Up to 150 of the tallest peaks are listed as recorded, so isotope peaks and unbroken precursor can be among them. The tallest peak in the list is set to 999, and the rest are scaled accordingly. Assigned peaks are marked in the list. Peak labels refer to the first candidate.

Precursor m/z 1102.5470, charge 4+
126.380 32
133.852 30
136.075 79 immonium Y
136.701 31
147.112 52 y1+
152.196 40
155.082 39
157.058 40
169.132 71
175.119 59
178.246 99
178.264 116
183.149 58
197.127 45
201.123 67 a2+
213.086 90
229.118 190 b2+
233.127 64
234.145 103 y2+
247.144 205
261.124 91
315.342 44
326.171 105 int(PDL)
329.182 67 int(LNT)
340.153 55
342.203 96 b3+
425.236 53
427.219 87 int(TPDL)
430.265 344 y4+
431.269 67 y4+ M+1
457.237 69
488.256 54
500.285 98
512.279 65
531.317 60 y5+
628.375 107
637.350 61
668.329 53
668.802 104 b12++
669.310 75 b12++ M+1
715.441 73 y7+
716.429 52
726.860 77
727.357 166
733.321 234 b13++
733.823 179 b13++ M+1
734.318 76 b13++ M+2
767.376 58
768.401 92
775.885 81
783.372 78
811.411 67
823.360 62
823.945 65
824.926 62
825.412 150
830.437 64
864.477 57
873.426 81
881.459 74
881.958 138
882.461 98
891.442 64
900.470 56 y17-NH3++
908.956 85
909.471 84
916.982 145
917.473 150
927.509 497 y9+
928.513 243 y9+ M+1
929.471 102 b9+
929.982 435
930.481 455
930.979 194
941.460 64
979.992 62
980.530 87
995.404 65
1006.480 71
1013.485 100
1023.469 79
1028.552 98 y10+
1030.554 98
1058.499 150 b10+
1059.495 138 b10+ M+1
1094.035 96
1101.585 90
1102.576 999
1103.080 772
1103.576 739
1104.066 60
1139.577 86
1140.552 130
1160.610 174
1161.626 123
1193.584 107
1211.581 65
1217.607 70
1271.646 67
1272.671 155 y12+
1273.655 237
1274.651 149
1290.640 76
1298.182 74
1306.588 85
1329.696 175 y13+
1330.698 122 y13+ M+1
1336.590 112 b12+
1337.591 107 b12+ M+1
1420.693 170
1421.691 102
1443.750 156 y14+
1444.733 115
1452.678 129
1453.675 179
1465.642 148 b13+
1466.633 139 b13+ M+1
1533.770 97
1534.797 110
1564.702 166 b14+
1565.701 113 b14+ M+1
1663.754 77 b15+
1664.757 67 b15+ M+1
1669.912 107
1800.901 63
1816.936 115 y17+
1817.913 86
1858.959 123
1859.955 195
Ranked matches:
1. DLLSADKDAEYDEVVEIDLNTLEPYINGPFTPDLATPVSK (confidence 90%)
Modifications: none; Chemical formula: C197H304N44O70; Share of listed intensity explained: 31%; Bond coverage: 19 of 39; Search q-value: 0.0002; Neutral mass: 4406.159 Da

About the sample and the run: Protease for the digest: trypsin. Fragmentation was done with HCD.